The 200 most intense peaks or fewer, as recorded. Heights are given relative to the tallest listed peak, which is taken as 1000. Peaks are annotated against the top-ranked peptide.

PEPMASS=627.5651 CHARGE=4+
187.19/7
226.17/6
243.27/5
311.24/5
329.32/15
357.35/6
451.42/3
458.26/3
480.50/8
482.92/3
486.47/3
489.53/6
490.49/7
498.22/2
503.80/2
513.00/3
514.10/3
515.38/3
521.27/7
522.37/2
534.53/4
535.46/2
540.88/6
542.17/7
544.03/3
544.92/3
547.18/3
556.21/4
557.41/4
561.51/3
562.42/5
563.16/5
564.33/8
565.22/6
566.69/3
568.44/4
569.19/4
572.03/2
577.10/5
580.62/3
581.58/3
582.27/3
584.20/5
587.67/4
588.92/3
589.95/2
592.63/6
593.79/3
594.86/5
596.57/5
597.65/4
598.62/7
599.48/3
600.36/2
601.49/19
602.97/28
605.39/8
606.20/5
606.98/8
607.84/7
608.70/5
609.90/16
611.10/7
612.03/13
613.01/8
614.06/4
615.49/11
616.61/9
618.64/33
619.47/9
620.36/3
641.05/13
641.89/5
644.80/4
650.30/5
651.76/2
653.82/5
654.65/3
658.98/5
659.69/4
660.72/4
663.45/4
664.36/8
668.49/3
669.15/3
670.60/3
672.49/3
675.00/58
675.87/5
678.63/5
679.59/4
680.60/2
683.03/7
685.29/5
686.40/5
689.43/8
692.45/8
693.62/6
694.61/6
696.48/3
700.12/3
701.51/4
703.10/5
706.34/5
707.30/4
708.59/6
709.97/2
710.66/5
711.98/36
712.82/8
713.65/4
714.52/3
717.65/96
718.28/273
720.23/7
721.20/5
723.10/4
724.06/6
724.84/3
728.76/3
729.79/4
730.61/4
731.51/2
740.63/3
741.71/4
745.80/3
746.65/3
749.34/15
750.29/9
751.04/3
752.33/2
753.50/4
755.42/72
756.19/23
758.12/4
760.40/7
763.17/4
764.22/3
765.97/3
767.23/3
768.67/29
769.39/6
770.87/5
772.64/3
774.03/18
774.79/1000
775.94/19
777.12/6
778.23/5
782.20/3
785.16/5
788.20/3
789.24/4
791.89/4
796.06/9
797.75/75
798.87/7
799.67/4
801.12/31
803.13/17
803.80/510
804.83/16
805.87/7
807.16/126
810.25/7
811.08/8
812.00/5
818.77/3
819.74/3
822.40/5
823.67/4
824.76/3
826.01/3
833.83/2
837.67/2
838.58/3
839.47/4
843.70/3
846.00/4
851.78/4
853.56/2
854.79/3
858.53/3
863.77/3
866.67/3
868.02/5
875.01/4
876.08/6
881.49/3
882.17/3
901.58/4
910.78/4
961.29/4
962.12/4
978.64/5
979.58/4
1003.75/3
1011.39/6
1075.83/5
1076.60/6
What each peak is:
* 675.00 = y17 3+
* 717.65 = y18 3+
* 755.42 = y19 3+
* 803.80 = y21 3+
* 774.79 = b14 2+
Plausible peptides: {"VSGIETTEFVKDLEHDFQTGVR": "probable, 90%"}
Molecular formula: C110H171N29O38
Calculated monoisotopic mass: 2506.2340 Da
Error: -1.1 ppm
Backbone bonds with an ion: 5 of 21
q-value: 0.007
Measured neutral mass: 2506.231 Da

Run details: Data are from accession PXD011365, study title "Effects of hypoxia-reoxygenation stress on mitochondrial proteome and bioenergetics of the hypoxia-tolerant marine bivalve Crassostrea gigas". Species of origin: Magallana gigas. Gill mitochondria isolated; total proteins separated by 1D PAGE and in-gel trypsin digested (LTQ Orbitrap Classic), or phosphoproteins enriched with Pro-Q Diamond, short 1D PAGE cleanup, in-gel digestion, StageTips; C18 nanoLC, data-dependent CID MS/MS on LTQ Orbitrap Velos. The sample: material: gill mitochondria; extract: phosphoprotein-enriched mitochondrial proteins. Cleaved with trypsin. Method used for fragmentation: CID. Low-resolution MS/MS; allow 0.5 m/z on fragment masses.